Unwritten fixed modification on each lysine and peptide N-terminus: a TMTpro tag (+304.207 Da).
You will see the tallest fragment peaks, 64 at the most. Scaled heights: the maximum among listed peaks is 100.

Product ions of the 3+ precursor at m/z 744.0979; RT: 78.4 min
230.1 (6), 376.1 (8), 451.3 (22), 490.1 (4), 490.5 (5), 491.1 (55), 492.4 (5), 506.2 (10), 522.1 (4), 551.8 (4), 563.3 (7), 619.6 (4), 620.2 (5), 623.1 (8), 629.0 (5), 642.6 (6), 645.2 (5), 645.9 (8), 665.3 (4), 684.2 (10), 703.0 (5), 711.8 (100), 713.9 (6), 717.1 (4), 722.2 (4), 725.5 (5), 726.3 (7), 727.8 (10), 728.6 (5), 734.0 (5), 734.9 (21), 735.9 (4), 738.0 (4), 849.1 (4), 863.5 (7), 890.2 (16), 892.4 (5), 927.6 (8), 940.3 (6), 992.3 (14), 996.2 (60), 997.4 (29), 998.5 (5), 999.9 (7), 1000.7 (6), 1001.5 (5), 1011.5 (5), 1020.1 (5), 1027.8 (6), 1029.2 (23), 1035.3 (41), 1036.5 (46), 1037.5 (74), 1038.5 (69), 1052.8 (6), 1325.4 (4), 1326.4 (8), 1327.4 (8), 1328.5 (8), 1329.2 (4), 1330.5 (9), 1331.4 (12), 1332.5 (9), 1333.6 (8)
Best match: AASAEEELNAGKK (strong, 90%)
Chemical formula: C78[13C]21H167N19[15N]6O31
Monoisotopic mass: 2229.2786 Da
Explained intensity: 11%
Cleavages seen: 5 of 12
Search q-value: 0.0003
Stretches of unproven order: A1-S3, A4-E6, L8-A10, G11-K12
Ion assignments:
230.1 6 none
376.1 8 none
451.3 22 y1
490.1 4 none
490.5 5 none
491.1 55 none
492.4 5 none
506.2 10 a3 or y4^2
522.1 4 none
551.8 4 none
563.3 7 none
619.6 4 none
620.2 5 y6^2
623.1 8 none
629.0 5 none
642.6 6 none
645.2 5 none
645.9 8 b10^2
665.3 4 none
684.2 10 y7^2
703.0 5 none
711.8 100 none
713.9 6 none
717.1 4 none
722.2 4 none
725.5 5 none
726.3 7 none
727.8 10 none
728.6 5 none
734.0 5 none
734.9 21 none
735.9 4 none
738.0 4 none
849.1 4 y10^2
863.5 7 b6
890.2 16 b12^2
892.4 5 none
927.6 8 none
940.3 6 none
992.3 14 b7
996.2 60 none
997.4 29 none
998.5 5 none
999.9 7 none
1000.7 6 none
1001.5 5 none
1011.5 5 none
1020.1 5 none
1027.8 6 none
1029.2 23 none
1035.3 41 none
1036.5 46 none
1037.5 74 none
1038.5 69 none
1052.8 6 none
1325.4 4 none
1326.4 8 none
1327.4 8 none
1328.5 8 none
1329.2 4 none
1330.5 9 none
1331.4 12 none
1332.5 9 none
1333.6 8 none

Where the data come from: organism=Bacillus phage SPO1. Sample details: material: phage-infected cell lysate; extract: soluble protein after heat treatment (PISA); multiplexed conditions: buffer control, 3′3′-cGAMP 200 µM, 3′3′-cGG 200 µM; heat gradient 48–58 °C. The proteins were cleaved with trypsin. The instrument in this experiment was Orbitrap Eclipse; ions were fragmented by CID. Fragment tolerance: 0.5 m/z.